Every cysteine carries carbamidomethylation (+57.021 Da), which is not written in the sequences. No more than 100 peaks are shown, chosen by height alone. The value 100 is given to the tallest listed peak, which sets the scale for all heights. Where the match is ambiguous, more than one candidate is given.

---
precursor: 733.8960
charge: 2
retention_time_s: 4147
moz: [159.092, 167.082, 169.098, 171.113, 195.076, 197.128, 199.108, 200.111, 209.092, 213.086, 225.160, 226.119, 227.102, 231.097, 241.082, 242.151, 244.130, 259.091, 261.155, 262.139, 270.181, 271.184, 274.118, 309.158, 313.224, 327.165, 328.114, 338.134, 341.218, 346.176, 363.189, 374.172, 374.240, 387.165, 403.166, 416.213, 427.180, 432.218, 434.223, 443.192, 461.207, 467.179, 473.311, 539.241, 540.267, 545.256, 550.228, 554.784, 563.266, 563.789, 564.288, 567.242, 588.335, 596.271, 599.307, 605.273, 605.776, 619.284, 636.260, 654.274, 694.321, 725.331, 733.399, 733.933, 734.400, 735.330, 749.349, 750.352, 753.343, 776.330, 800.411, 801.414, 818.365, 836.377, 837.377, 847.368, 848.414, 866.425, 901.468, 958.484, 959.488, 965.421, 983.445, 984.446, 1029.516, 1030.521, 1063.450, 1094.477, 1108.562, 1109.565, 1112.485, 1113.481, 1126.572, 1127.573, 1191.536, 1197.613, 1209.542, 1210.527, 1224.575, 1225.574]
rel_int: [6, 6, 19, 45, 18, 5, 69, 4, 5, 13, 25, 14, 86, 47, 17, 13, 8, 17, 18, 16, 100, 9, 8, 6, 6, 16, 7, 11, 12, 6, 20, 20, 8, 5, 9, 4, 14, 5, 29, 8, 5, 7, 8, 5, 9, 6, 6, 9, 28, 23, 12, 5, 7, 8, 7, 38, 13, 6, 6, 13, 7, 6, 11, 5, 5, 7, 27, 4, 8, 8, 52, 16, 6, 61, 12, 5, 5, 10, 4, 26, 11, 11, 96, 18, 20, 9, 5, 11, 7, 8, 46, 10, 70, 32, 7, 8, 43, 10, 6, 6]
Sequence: GLVAPAGTPDDVINK
Confidence: high, 99%
Modified residues: none
Calculated monoisotopic mass: 1465.7777 Da
From protein: Extra-cytoplasmic Solute Receptor protein (bug, Q1LR19)
Protein's organism: Cupriavidus metallidurans
Cleavage: one end was not made by the enzyme
Residues whose order the peaks leave open: G1-L2, P9-D10, N14-K15
Labelled peaks: 261.155 y2 | 374.240 y3 | 473.311 y4 | 588.335 y5 | 800.411 y7 | 901.468 y8 | 958.484 y9 | 1029.516 y10 | 1126.572 y11 | 563.789 y11 2+ | 1197.613 y12 | 599.307 y12 2+ | 171.113 b2 | 270.181 b3 | 341.218 b4 | 244.130 y2-NH3 | 1108.562 y11-H2O | 554.784 y11-H2O 2+ | 313.224 a4 | 226.119 int. PAG | 327.165 int. PAGT | 328.114 int. PDD | 427.180 int. PDDV | 539.241 int. PAGTPD | 540.267 int. PDDVI | 271.184 b3 13C | 564.288 y11 2+ 13C | 801.414 y7 13C | 959.488 y9 13C | 1030.521 y10 13C | 1109.565 y11-H2O 13C | 1127.573 y11 13C

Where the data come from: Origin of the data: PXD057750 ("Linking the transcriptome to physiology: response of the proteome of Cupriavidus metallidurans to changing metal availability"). The sample was sourced from Cupriavidus metallidurans CH34. Recorded for this sample: medium: Tris-buffered mineral salt medium with sodium gluconate. Protease for the digest: trypsin. For these measurements the instrument was Orbitrap Exploris 480 and fragmentation was done by HCD.